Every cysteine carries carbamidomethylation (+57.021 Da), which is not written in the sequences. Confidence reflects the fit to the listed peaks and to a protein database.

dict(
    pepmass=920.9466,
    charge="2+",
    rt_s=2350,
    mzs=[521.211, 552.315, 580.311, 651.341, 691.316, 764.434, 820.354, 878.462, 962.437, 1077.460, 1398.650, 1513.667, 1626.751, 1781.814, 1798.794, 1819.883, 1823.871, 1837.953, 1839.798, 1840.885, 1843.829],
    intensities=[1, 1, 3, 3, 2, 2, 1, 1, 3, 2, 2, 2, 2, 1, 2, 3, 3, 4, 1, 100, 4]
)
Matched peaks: y4 = 521.21, y6 +GL = 691.32, y7 +E = 820.35, y9 +AA = 962.44, y10 +D = 1077.46, y13 +HAI = 1398.65, y14 +D = 1513.67, y15 +L = 1626.75, b5 = 580.31, b6 +A = 651.34, b7 +I = 764.43, a5 = 552.32, p = 1840.89
Ranking:
1. TLLDHAIDAAEGLGCER (0.99)
Modified residues: only the fixed ones | Elemental formula: C76H125N23O28S | Monoisotopic mass: 1839.8785 Da | Precursor mass error: +0.1 ppm | Explained intensity: 86% | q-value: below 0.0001 | From protein: Bifunctional protein GlmU (glmU, B8GYT1) | Species: Caulobacter vibrioides | Precursor neutral mass: 1839.879 Da | Residues whose order the peaks leave open: T1-L2, G12-L13, G14-R17

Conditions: Taxonomy: Caulobacter vibrioides NA1000. Sample conditions: strain: NA1000; material: whole cells. enzyme=trypsin. Note that the instrument was timsTOF Pro.